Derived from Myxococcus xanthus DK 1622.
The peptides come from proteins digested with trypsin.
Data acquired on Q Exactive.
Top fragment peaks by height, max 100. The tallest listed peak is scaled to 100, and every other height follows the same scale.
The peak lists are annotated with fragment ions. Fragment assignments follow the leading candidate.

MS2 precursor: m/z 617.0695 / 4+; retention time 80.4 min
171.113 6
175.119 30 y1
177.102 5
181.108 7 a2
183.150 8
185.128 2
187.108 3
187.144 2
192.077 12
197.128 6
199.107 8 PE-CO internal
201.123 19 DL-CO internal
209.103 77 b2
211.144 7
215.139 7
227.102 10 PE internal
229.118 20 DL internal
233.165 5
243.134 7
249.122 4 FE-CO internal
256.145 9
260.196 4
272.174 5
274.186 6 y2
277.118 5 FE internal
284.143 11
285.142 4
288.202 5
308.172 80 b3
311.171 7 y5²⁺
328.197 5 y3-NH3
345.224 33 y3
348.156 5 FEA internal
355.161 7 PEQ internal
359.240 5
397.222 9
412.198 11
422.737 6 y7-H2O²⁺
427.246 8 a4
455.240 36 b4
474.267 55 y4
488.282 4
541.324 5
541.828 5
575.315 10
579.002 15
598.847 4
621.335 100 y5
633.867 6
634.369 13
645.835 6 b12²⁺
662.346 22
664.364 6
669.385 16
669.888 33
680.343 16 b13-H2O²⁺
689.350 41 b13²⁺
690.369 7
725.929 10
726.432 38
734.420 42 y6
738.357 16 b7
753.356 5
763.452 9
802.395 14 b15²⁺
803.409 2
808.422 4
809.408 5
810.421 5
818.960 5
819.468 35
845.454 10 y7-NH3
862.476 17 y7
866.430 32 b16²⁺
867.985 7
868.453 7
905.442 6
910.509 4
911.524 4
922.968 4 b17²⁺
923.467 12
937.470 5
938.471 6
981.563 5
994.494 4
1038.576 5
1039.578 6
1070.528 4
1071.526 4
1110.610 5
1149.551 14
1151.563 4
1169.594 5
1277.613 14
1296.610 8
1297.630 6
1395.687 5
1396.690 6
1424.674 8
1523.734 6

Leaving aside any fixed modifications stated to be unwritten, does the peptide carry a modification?
None.

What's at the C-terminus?
Arginine (R)

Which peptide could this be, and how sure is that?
{"AHVFPADLGRPESPEQLFEAVR": "firm"}
Probably co-isolated: IGAVHSVVFAGFSSEALR (3+, m/z 616.33): b2 at 171.11, y2 at 288.20, y3 at 359.24, y4 at 488.28, y5 at 575.32, y6 at 662.35, b9 at 910.51, y9 at 937.47, b11 at 1038.58